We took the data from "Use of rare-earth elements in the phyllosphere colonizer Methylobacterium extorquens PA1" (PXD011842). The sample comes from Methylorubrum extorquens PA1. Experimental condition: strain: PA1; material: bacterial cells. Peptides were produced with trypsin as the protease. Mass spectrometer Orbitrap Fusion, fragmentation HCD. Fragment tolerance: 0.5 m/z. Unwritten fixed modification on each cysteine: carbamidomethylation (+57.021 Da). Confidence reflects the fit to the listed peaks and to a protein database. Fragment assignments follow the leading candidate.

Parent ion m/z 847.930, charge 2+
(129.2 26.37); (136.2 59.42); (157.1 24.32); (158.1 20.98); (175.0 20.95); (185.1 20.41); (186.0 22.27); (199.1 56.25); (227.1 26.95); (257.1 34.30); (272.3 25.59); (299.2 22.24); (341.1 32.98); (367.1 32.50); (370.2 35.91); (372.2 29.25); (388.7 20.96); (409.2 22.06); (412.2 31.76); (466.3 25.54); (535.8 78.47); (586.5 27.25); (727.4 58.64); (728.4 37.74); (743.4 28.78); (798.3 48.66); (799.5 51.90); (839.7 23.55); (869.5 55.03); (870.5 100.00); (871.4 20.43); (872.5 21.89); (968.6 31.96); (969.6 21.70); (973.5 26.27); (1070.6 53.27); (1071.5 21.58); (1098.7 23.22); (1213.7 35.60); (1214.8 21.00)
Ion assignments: 175.0 y1, 409.2 y3, 798.3 y7, 869.5 y8, 968.6 y9, 227.1 b2, 341.1 b3, 412.2 b4, 157.1 y1-H2O, 466.3 b5-NH3, 199.1 a2, 727.4 y6 or b7, 839.7 parent-NH3++, 136.2 immonium Y, 969.6 y9 isotope
Suggested sequence: LINAADEVAAGNFYAR
Chance of being right: 99%
Other candidates: nothing close
Formula: C75H115N21O24
Bond coverage: 8 of 15
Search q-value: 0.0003
Measured neutral mass: 1693.845 Da
Order not shown by the fragments: A5-E7, A10-F13, Y14-A15